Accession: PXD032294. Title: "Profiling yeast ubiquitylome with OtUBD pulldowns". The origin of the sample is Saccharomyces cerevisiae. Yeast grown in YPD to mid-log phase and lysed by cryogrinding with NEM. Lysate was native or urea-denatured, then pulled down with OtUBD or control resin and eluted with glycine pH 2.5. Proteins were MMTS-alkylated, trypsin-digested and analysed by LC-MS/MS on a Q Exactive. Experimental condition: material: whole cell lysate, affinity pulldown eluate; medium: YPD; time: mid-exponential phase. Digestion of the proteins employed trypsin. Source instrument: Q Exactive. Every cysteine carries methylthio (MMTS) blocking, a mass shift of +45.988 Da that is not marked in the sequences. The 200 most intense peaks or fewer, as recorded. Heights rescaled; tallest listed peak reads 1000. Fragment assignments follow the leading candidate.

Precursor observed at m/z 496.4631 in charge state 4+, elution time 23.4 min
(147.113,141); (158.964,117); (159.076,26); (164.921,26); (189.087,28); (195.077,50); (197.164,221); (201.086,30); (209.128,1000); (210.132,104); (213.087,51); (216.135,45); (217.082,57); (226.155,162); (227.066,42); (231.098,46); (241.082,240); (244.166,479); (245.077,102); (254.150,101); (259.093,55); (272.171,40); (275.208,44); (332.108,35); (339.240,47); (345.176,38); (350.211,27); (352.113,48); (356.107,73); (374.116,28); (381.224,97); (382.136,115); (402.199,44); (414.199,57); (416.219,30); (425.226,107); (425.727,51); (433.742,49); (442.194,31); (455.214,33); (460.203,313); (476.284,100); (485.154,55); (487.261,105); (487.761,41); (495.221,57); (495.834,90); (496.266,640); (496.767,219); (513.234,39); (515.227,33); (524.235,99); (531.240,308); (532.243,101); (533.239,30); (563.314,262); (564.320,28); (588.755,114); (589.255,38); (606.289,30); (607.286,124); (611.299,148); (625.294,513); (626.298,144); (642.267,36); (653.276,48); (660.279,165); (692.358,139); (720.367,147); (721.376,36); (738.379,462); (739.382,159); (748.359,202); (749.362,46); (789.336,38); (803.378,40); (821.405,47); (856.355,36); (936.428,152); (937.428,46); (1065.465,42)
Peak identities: 147.113 is y1, 275.208 is y2, 476.284 is y4, 563.314 is y5, 692.358 is y6, 821.405 is y7, 936.428 is y8, 1065.465 is y9, 533.239 is y9^2, 216.135 is b2, 345.176 is b3, 460.203 is b4, 531.240 is b5, 660.279 is b6, 789.336 is b7, 803.378 is y7-18, 402.199 is y7-18^2, 524.235 is y9-18^2, 588.755 is y10-18^2, 653.276 is y11-18^2, 442.194 is b4-18, 513.234 is b5-18, 642.267 is b6-18, 332.108 is int SED, 532.243 is b5 M+1, 564.320 is y5 M+1, 589.255 is y10-18^2 M+1, 937.428 is y8 M+1
Likeliest peptide: KSEDAEEEEDEESSNKK
Match probability: 0.99
Modifications: none
Monoisotopic mass: 1981.8236 Da
Precursor error: -0.2 ppm
Intensity explained: 27%
Backbone bonds with an ion: 14 of 16
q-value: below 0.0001
Species: Saccharomyces cerevisiae
Neutral mass: 1981.823 Da